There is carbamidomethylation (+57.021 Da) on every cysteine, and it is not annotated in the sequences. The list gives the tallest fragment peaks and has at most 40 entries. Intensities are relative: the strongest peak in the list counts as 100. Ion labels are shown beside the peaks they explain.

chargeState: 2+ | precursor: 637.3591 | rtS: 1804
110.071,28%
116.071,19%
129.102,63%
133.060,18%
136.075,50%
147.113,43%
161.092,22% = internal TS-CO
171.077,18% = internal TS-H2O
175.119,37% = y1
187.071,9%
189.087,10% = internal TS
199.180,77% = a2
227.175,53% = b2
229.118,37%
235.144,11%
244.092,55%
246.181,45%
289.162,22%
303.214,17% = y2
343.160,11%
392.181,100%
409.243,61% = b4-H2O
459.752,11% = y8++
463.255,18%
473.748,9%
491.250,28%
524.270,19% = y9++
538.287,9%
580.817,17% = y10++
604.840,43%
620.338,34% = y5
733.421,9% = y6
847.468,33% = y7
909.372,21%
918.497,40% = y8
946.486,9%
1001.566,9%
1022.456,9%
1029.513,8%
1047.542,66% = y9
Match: LLEANLTSEKR
Reliability: 99%
Modified residues: none
Mass error: -0.1 ppm
Matched intensity: 44%
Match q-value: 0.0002
Protein match: Protein CIP2A (A0A7M7GB22)
Residues: 106-116
Precursor neutral mass: 1272.704 Da
Stretches of unproven order: T7-E9

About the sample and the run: The origin of the sample is Nasonia vitripennis. Proteolysis: trypsin. Acquisition was done on Q Exactive HF.